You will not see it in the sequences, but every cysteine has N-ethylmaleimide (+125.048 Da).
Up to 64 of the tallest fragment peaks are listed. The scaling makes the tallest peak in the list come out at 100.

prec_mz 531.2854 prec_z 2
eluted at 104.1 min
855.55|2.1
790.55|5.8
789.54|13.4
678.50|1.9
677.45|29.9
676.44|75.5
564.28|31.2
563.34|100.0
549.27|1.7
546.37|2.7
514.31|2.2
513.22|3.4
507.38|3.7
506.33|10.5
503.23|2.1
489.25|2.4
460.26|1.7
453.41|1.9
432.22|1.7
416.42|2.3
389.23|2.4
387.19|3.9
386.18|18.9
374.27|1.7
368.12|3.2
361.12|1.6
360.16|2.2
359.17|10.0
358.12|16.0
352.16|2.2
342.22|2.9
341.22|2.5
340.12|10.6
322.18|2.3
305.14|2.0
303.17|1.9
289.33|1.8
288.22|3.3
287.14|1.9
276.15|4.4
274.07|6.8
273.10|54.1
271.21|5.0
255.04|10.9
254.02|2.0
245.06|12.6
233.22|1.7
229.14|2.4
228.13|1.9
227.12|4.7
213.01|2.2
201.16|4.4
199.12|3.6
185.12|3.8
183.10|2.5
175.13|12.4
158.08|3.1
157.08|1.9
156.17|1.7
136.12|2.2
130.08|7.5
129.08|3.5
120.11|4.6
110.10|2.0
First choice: [Acetyl]-DDLLGFALR
Posterior probability: 0.80
Observed mass: 1060.556 Da
Peak labels:
  120.11 imm. F
  130.08 a1
  175.13 y1
  245.06 a2
  255.04 b2-H2O
  271.21 y2-NH3
  273.10 b2
  288.22 y2
  342.22 y3-NH3
  358.12 a3
  368.12 b3-H2O
  386.18 b3
  387.19 b3 isotope
  489.25 y4-NH3
  506.33 y4
  507.38 y4 isotope
  546.37 y5-NH3
  563.34 y5
  564.28 y5 isotope
  676.44 y6
  677.45 y6 isotope
  789.54 y7
  790.55 y7 isotope

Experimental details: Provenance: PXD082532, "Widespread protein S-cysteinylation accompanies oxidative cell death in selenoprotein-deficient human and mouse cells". Species listed for the study: Homo sapiens and Mus musculus. Conditions of this sample: extract: in-gel tryptic digest. The protease here was trypsin. Setup: Orbitrap Fusion Lumos, HCD. Low-resolution MS/MS; allow 0.5 m/z on fragment masses.